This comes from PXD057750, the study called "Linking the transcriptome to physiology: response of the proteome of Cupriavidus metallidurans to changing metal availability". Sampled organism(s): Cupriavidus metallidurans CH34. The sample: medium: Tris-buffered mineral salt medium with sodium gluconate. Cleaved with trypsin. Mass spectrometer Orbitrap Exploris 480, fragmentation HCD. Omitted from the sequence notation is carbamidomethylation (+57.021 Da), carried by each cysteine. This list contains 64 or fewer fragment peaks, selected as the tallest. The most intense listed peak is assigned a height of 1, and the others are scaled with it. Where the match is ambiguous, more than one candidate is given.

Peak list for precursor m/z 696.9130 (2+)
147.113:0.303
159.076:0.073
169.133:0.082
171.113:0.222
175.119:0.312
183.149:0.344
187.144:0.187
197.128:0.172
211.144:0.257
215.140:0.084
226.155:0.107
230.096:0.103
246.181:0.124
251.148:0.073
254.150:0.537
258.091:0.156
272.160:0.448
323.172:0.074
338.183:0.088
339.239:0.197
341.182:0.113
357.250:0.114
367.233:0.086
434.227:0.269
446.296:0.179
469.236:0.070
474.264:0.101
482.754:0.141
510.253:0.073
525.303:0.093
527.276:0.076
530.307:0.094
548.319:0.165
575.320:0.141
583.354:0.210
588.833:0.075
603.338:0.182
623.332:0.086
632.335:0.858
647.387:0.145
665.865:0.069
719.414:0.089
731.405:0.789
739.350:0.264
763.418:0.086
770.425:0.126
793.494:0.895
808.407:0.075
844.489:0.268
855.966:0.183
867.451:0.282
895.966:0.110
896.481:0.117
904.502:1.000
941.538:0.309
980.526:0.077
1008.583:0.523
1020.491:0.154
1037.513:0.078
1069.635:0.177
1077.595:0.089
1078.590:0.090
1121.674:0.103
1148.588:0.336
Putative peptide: LGTLSQPIHSLVK - 99%
Chemical formula: C63H109N17O18; Monoisotopic mass: 1391.8136 Da; Precursor error: -1.6 ppm; Bond coverage: 8 of 12; Protein's organism: Cupriavidus metallidurans; Neutral mass: 1391.811 Da; Stretches of unproven order: L1-G2, S5-Q6, P7-I8, S10-L11
Peak assignments:
147.113:0.303 <y1>
159.076:0.073 <?>
169.133:0.082 <?>
171.113:0.222 <b2>
175.119:0.312 <?>
183.149:0.344 <?>
187.144:0.187 <?>
197.128:0.172 <?>
211.144:0.257 <?>
215.140:0.084 <?>
226.155:0.107 <?>
230.096:0.103 <?>
246.181:0.124 <y2>
251.148:0.073 <?>
254.150:0.537 <b3-H2O>
258.091:0.156 <?>
272.160:0.448 <b3>
323.172:0.074 <?>
338.183:0.088 <internal IHS>
339.239:0.197 <?>
341.182:0.113 <?>
357.250:0.114 <?>
367.233:0.086 <b4-H2O>
434.227:0.269 <?>
446.296:0.179 <y4>
469.236:0.070 <?>
474.264:0.101 <b9++>
482.754:0.141 <?>
510.253:0.073 <?>
525.303:0.093 <?>
527.276:0.076 <?>
530.307:0.094 <?>
548.319:0.165 <internal PIHSL>
575.320:0.141 <?>
583.354:0.210 <y5>
588.833:0.075 <?>
603.338:0.182 <?>
623.332:0.086 <?>
632.335:0.858 <?>
647.387:0.145 <internal PIHSLV>
665.865:0.069 <?>
719.414:0.089 <?>
731.405:0.789 <?>
739.350:0.264 <?>
763.418:0.086 <?>
770.425:0.126 <?>
793.494:0.895 <y7>
808.407:0.075 <?>
844.489:0.268 <?>
855.966:0.183 <?>
867.451:0.282 <?>
895.966:0.110 <?>
896.481:0.117 <?>
904.502:1.000 <?>
941.538:0.309 <?>
980.526:0.077 <?>
1008.583:0.523 <y9>
1020.491:0.154 <?>
1037.513:0.078 <?>
1069.635:0.177 <?>
1077.595:0.089 <?>
1078.590:0.090 <?>
1121.674:0.103 <y10>
1148.588:0.336 <?>